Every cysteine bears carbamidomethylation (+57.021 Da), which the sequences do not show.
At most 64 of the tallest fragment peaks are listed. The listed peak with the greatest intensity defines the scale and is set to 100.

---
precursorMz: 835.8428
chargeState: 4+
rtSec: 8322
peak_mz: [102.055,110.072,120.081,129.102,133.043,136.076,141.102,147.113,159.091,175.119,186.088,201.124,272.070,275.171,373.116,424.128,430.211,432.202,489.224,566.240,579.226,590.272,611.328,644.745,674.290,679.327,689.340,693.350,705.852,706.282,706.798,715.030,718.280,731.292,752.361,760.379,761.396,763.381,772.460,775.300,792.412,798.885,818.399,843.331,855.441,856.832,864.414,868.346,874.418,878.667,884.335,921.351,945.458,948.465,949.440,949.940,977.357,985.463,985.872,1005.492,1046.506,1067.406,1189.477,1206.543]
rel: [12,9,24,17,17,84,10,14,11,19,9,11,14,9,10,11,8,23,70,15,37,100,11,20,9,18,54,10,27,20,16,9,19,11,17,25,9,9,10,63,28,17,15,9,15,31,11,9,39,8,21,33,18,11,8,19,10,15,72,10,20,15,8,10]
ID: RQDSEDHSSDMFNYEEYCTANAVTGPCR isolated at M+1 - 90%
Molecular formula: C135H199N41O53S3
Matched intensity: 66%
Protein: Kunitz-type protease inhibitor 2 (SPINT2, O43291)
Position in protein: 116-143
Organism: Homo sapiens
Observed mass: 3339.342 Da (M+1 peak)
Order taken from the database: R1-D6, S8-D10, P26-C27
Peak assignments: 102.055 [immonium E]; 110.072 [immonium H]; 120.081 [immonium F]; 133.043 [immonium C(cam)]; 136.076 [immonium Y]; 175.119 [y1]; 186.088 [internal AN]; 201.124 [internal VT]; 432.202 [y3]; 489.224 [y4]; 579.226 [b10(2+)]; 590.272 [y5]; 644.745 [b11(2+)]; 689.340 [y6]; 718.280 [b12(2+)]; 731.292 [b6]; 760.379 [y7]; 775.300 [b13(2+)]; 856.832 [b14(2+)]; 868.346 [b7]; 874.418 [y8]; 884.335 [b22(3+)]; 921.351 [b15(2+)]; 945.458 [y9]; 977.357 [b16-17(2+)]; 985.872 [b16(2+)]; 1046.506 [y10]; 1067.406 [b17(2+)]; 1206.543 [y11]

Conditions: Source organism: Homo sapiens. Conditions of this sample: material: cell line; strain: SNU119. Proteins were digested with trypsin. The spectra were recorded with HCD fragmentation.